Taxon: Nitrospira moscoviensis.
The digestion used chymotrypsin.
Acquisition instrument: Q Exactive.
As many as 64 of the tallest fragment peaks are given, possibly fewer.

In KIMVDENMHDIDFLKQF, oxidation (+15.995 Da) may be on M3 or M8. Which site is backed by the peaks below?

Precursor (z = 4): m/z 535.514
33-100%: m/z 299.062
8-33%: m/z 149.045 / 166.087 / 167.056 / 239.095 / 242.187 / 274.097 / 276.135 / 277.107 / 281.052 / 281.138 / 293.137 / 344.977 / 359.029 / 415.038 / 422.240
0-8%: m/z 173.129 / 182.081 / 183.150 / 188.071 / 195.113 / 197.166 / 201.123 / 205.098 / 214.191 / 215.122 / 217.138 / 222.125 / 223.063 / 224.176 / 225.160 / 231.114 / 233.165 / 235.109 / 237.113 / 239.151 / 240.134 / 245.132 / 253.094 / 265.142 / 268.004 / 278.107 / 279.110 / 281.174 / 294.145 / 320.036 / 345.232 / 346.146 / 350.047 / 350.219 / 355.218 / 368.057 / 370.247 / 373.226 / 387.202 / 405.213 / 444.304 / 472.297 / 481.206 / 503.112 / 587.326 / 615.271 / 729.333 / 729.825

b3 at 373.226, b4 at 472.297 and b5 at 587.326: consistent with M8, not with M3. The site is M8, that is, KIMVDENM[Oxidation]HDIDFLKQF.

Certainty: 98%
Fragment assignments: y3 at 422.24 | y2-H2O at 276.14 | y1 at 166.09 | b2 at 242.19 | y2 at 294.15 | b3 at 373.23 | b5 at 587.33 | b4 at 472.30 | b12++ at 729.33 | b3-H2O at 355.22 | b2-H2O at 224.18 | a4 at 444.30 | b10++ at 615.27 | a2 at 214.19 | b2-NH3 at 225.16 | y3-NH3 at 405.21 | a3 at 345.23